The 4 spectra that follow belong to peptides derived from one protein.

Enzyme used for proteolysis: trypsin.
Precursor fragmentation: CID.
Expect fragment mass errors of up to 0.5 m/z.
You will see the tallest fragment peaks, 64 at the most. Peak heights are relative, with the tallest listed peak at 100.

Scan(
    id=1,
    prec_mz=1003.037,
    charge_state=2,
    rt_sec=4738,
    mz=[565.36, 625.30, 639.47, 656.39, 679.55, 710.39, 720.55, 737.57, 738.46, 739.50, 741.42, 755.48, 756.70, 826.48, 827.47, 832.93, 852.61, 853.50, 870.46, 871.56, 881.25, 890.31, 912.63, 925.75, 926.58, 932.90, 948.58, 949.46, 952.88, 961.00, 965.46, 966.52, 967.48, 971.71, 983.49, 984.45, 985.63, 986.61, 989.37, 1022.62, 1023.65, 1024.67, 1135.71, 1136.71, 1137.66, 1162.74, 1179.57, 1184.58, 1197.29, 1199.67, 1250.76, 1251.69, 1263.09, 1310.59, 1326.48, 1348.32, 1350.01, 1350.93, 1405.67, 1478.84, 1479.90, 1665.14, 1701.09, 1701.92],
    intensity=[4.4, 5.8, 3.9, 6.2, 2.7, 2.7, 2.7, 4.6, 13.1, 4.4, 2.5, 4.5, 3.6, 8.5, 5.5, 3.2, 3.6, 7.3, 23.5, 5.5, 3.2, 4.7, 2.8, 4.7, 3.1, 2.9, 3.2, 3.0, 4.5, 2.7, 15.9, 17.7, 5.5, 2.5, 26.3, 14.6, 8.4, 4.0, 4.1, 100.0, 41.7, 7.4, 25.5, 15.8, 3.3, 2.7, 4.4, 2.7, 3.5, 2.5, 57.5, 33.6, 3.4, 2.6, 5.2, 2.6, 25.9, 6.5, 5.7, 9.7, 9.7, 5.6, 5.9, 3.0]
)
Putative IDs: {"LLNGEEVDLPVFNFITGK": "high"}
Marked peaks: 565.36 is y5 | 679.55 is y6 | 826.48 is y7 | 1022.62 is y9 | 1135.71 is y10 | 1250.76 is y11 | 1478.84 is y13 | 656.39 is b6 | 755.48 is b7 | 870.46 is b8 | 983.49 is b9 | 1179.57 is b11 | 639.47 is b6-NH3 | 737.57 is b7-H2O | 738.46 is b7-NH3 | 853.50 is b8-NH3 | 965.46 is b9-H2O | 966.52 is b9-NH3 | 1162.74 is b11-NH3 | 739.50 is b7-NH3 13C | 827.47 is y7 13C | 871.56 is b8 13C | 967.48 is b9-NH3 13C | 984.45 is b9 13C | 1023.65 is y9 13C | 1136.71 is y10 13C | 1251.69 is y11 13C | 1479.90 is y13 13C

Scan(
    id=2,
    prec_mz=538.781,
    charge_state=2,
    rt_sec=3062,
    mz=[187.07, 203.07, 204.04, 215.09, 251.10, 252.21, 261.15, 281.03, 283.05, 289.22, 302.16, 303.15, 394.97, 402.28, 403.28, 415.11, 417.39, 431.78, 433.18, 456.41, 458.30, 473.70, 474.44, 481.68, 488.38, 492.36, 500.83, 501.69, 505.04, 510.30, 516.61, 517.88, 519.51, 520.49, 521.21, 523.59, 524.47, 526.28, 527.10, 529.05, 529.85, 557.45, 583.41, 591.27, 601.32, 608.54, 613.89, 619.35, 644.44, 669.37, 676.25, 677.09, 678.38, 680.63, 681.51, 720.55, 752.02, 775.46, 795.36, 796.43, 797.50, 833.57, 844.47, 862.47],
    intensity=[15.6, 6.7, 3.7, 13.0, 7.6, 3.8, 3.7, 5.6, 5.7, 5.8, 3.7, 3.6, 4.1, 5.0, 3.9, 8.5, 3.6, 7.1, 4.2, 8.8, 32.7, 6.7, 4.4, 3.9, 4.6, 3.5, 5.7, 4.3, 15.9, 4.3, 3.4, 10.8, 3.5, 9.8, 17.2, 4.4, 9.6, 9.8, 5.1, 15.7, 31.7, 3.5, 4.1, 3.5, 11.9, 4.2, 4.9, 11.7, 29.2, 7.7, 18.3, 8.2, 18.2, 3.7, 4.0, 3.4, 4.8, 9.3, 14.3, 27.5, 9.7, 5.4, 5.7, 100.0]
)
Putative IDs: {"TISMWPSVR": "high"}
Marked peaks: 458.30 is y4 | 644.44 is y5 | 775.46 is y6 | 862.47 is y7 | 431.78 is y7++ | 215.09 is b2 | 302.16 is b3 | 433.18 is b4 | 619.35 is b5 | 844.47 is y7-H2O | 601.32 is b5-H2O | 187.07 is a2 | 529.85 is parent-H2O++

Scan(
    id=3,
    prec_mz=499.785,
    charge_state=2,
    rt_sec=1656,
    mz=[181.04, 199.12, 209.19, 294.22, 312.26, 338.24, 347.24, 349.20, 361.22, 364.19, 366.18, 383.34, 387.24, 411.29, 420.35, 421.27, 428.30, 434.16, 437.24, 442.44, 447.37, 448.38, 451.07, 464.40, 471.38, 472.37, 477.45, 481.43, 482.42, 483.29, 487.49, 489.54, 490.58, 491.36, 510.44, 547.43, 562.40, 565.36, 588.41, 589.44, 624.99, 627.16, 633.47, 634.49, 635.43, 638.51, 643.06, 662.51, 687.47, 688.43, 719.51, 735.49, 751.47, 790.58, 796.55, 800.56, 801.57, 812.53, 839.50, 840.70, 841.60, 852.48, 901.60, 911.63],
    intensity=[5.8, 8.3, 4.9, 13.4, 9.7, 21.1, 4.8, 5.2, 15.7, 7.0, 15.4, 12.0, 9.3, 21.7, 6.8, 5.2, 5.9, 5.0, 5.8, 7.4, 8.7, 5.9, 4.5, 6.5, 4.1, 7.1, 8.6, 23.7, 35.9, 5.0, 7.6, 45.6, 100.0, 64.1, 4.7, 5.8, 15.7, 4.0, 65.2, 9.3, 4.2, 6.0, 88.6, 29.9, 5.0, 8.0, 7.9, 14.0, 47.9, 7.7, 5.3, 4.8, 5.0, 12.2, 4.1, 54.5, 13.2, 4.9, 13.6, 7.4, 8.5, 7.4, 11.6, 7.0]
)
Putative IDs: {"PTLVVQGER": "high"}
Marked peaks: 361.22 is y3 | 489.54 is y4 | 588.41 is y5 | 687.47 is y6 | 800.56 is y7 | 901.60 is y8 | 199.12 is b2 | 312.26 is b3 | 411.29 is b4 | 510.44 is b5 | 638.51 is b6 | 471.38 is y4-H2O | 472.37 is y4-NH3 | 294.22 is b3-H2O | 383.34 is a4 | 796.55 is a8 | 490.58 is parent-H2O++ | 589.44 is y5 13C | 688.43 is y6 13C | 801.57 is y7 13C

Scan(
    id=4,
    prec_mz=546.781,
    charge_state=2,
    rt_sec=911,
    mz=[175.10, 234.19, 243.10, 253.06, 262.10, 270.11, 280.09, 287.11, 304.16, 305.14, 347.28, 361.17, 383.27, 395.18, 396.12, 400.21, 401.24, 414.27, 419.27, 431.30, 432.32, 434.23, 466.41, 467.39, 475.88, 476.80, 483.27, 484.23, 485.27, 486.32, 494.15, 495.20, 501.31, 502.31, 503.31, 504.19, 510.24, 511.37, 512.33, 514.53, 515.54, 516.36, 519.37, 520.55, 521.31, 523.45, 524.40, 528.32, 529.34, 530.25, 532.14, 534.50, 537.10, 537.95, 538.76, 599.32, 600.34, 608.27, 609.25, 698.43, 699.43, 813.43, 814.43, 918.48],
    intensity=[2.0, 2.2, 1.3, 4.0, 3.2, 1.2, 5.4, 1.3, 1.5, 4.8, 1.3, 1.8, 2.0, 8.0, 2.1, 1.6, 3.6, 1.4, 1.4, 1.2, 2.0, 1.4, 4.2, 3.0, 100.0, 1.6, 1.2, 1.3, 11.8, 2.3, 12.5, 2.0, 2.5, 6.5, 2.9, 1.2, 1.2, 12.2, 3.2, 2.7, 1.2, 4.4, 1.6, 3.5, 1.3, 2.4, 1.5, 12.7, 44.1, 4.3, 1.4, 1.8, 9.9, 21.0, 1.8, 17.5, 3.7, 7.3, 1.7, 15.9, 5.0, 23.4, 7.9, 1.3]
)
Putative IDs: {"AAHDVNPNVR": "high"}
Marked peaks: 175.10 is y1 | 485.27 is y4 | 599.32 is y5 | 698.43 is y6 | 813.43 is y7 | 475.88 is y8++ | 511.37 is y9++ | 280.09 is b3 | 395.18 is b4 | 494.15 is b5 | 608.27 is b6 | 262.10 is b3-H2O | 537.95 is parent-H2O++ | 396.12 is b4 13C | 486.32 is y4 13C | 495.20 is b5 13C | 600.34 is y5 13C | 609.25 is b6 13C | 699.43 is y6 13C | 814.43 is y7 13C

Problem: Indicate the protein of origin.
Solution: Uridine kinase (SAMN02745229_01534, A0A1M5YJ35, Butyrivibrio fibrisolvens).

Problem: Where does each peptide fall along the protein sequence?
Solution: PTLVVQGER (2-10), AAHDVNPNVR (81-90), LLNGEEVDLPVFNFITGK (361-378), TISMWPSVR (459-467).

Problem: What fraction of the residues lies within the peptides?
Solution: Coverage = 46/552 residues = 8%.